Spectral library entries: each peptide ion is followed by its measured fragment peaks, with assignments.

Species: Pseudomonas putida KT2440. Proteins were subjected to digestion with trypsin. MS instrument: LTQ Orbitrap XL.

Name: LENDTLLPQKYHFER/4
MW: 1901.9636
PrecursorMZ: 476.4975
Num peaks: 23
136.076 15 Y immonium
175.090 9
175.119 32 y1
191.119 8
215.139 23 a2
219.112 21
226.118 23 y3++
237.124 19
310.187 17
365.706 23
368.857 23 y8+++
495.745 12 y7-NH3++
535.264 4
552.783 100 y8++
588.286 8 y4
609.321 13 y9++
619.362 82
620.362 95
686.421 4
748.422 4
751.352 21 y5
819.455 4
879.446 20 y6
Conf.: 99%